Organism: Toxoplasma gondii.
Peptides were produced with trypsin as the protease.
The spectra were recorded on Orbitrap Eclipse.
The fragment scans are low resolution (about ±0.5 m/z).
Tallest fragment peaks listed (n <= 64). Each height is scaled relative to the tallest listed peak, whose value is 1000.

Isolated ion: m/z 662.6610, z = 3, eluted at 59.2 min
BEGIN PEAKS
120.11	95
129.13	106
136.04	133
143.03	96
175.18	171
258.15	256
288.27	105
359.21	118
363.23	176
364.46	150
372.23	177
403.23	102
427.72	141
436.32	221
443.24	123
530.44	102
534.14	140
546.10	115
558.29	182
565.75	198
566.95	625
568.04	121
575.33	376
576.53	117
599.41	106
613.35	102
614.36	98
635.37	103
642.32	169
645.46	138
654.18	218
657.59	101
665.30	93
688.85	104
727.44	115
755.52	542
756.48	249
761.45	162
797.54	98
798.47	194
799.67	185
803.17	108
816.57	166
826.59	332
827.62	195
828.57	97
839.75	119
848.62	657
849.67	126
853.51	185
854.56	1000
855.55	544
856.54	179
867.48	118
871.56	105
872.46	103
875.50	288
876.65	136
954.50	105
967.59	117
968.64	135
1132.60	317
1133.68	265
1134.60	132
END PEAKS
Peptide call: MARPWLVPC[Carbamidomethyl]NVSPDSTR
How sure: almost certain, 99%
Modifications: carbamidomethylation on C9; Monoisotopic mass: 1984.9611 Da; Matched intensity: 37%; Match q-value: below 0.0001; Source protein: Uncharacterized protein (TGME49_227000, S8F125); Location: 361-377; Neutral mass: 1984.961 Da
Assigned peaks:
mz,ion
175.18,y_1
288.27,y_5^2
359.21,b_3
363.23,y_3
566.95,y_10^2
575.33,y_5
613.35,b_10^2
642.32,b_5
727.44,a_6
761.45,y_7
854.56,b_7
855.55,b_7 isotope
875.50,y_8
876.65,y_8 isotope
1132.60,y_10
1133.68,y_10 isotope